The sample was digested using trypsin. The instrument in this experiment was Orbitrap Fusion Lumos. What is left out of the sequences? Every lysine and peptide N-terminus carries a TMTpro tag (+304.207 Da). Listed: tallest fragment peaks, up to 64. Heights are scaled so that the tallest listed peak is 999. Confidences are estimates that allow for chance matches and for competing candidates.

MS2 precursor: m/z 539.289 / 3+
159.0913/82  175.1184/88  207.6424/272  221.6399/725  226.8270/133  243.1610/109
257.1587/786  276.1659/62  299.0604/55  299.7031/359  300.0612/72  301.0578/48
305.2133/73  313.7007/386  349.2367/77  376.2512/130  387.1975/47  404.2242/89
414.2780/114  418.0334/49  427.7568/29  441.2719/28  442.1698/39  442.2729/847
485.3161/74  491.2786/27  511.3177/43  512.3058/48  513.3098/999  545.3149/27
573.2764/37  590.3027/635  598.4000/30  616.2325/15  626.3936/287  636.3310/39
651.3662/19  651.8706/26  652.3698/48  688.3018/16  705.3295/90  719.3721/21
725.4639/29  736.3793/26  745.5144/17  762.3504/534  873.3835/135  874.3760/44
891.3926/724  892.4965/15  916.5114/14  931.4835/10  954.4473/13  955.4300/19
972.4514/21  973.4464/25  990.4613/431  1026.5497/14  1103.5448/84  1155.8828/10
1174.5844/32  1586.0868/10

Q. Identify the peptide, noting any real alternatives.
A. HALVEGDWQTR
Confidence: 99%

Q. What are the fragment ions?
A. immonium W (159.0913); y1 (175.1184); b1^2+ (221.6399); b2^2+ (257.1587); y2 (276.1659); cleaved tag (305.2133); b3^2+ (313.7007); y3-NH3 (387.1975); y3 (404.2242); a1 (414.2780); b5^2+ (427.7568); b1 (442.2729); a2 (485.3161); b2 (513.3098); y4-NH3 (573.2764); y4 (590.3027); a3 (598.4000); b3 (626.3936); y5-NH3 (688.3018); y5 (705.3295); b4 (725.4639); y6 (762.3504); y7-H2O (873.3835); y7 (891.3926); y8-H2O (972.4514); y8-H2O isotope (973.4464); y8 (990.4613); b7 (1026.5497); y9 (1103.5448); y10 (1174.5844)

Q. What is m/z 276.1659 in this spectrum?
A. The ion y2 gives the peak at m/z 276.1659; it corresponds to the last 2 residues (TR), charge 1+.

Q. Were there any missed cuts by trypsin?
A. No site was missed.

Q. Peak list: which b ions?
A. b1, b2, b3, b4, b5 and b7.

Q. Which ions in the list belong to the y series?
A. y1, y2, y3, y4, y5, y6, y7, y8, y9 and y10.